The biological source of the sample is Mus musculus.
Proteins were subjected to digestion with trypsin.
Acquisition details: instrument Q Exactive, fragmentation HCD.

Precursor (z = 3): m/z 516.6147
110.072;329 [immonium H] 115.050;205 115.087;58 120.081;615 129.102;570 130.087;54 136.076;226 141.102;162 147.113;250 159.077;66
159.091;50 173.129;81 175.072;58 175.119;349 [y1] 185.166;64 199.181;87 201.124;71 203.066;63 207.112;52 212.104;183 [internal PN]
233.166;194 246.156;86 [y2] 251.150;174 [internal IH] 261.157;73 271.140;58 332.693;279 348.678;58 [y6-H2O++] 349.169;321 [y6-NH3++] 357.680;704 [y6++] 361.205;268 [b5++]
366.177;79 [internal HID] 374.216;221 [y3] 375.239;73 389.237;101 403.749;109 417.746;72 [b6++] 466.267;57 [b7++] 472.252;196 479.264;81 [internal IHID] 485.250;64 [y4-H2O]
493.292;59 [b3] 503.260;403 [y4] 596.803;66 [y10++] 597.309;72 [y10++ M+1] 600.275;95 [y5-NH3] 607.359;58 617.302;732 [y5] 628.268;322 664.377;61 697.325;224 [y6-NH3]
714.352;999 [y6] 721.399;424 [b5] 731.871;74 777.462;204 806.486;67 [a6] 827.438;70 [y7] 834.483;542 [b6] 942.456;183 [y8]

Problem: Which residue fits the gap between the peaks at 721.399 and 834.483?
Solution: The residue matching the gap of 113.084 is leucine or isoleucine (L/I), residue mass 113.084.

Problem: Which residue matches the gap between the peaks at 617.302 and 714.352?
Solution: That is a gap of 97.050, so it matches proline (P) (residue mass 97.053).

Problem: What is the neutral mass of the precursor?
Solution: Applying (m/z − 1.00728) × 3 yields 1546.822 Da.

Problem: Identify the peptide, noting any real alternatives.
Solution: K[+114.0429]IHIDLPNEQAR
Assignment confidence: 0.99

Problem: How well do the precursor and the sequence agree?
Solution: The m/z calculates to 516.6145, so the error is +0.4 ppm.

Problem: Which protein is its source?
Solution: 26S proteasome regulatory subunit 10B (Psmc6, P62334), residues 298 to 309.

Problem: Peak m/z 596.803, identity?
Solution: The ion y10++ accounts for m/z 596.803: the last 10 residues (HIDLPNEQAR), charge 2+.

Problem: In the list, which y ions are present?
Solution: y1, y2, y3, y4, y5, y6, y7, y8 and y10.